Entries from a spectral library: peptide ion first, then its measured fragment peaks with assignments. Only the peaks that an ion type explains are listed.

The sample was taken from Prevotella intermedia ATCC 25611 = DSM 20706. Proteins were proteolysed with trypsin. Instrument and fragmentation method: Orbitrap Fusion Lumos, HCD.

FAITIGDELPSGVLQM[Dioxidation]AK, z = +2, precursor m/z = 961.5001
120.081 10 imm. F
185.128 9 int. AI
187.144 21 int. IT-CO
191.117 11 a2
197.129 11 int. IT-H2O
215.139 31 int. IT
218.150 9 y2
219.113 61 b2
268.166 14 int. AIT-H2O
272.161 11 int. TIG
286.139 9 int. IGD
286.177 13 int. AIT
332.197 27 b3
341.182 14 int. PSGV
358.159 12 int. DEL
381.181 17 y3
415.184 13 int. IGDE
415.234 83 b4-H2O
433.244 28 b4
454.267 10 int. PSGVL
473.240 15 y9-NH3^2
491.228 9 y4-H2O
492.212 26 y4-NH3
509.239 21 y4
528.317 15 b5-H2O
582.322 12 int. PSGVLQ
622.323 58 y5
721.394 12 y6
778.411 22 y7
829.408 14 b8-H2O
847.427 10 b8
865.442 19 y8
944.479 13 y9-H2O
945.481 14 y9-H2O iso1
1075.582 47 y10
1186.605 11 y11-H2O
1204.621 16 y11
1319.651 12 y12
1376.668 100 y13
1489.754 27 y14
1490.752 28 y14 iso1
1590.803 19 y15
Estimated confidence: 0.90

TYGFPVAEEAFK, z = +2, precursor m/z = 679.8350
120.081 8 imm. F
129.102 1 y1-H2O
136.076 7 imm. Y
147.113 3 y1
169.133 5 int. PV-CO
177.102 4 int. GF-CO
193.097 3 int. YG-CO
197.128 4 int. PV
201.087 2 int. AE
205.098 1 int. GF
221.092 3 int. YG
237.123 100 a2
265.118 42 b2
268.166 4 int. PVA
294.181 3 y2
302.150 1 int. GFP
304.130 3 b3-H2O
322.140 62 b3
330.130 3 int. AEE
365.219 6 y3
368.161 1 int. YGF
397.208 7 y7^2
401.167 3 int. AEEA
441.214 14 a4
445.735 14 y8^2
469.209 3 b4
476.251 2 y4-H2O
494.261 8 y4
519.269 2 y9^2
526.252 9 int. PVAEE
597.288 13 int. PVAEEA
623.304 6 y5
694.341 18 y6
793.409 7 y7
872.451 3 y8-H2O
890.462 100 y8
1037.529 5 y9
1094.552 34 y10
Estimated confidence: 0.99

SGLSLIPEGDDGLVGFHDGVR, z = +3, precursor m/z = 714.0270
120.081 12 imm. F
175.119 18 y1
258.145 32 b3
327.166 68 b4-H2O
331.209 69 y3
345.177 24 b4
399.151 36 int. PEGD
430.266 28 a5
440.250 60 b5-H2O
446.236 17 y4
458.261 45 b5
514.178 38 int. PEGDD
543.350 15 a6
553.334 14 b6-H2O
571.345 13 b6
583.295 29 y5
776.862 19 y15-NH3^2
777.366 29 y15-NH3^2 iso1
785.368 100 y15^2
886.453 58 y8
999.537 12 y9
1000.538 14 y9 iso1
1056.555 33 y10
1171.582 16 y11
1343.633 17 y13
Estimated confidence: 0.99

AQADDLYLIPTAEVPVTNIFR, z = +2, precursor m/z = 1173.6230
175.119 5 y1
200.103 8 b2
271.140 3 b3
302.099 4 int. ADD
315.130 4 int. QAD
326.171 4 int. EVP
344.145 5 int. DDL
386.168 3 b4
390.240 3 int. LYL
392.182 7 int. DLY
415.182 7 int. ADDL
483.181 3 b5-H2O
501.195 6 b5
507.208 6 int. DDLY
525.304 3 int. PVTNI
596.267 3 b6-H2O
614.280 5 b6
759.331 4 b7-H2O
777.342 6 b7
846.483 15 y7
890.424 8 b8
945.553 9 y8
1003.513 3 b9
1074.588 3 y9
1075.594 4 y9 iso1
1246.676 3 y11
1325.718 5 y12-H2O
1343.731 100 y12
1456.813 14 y13
1569.892 7 y14
Estimated confidence: 0.99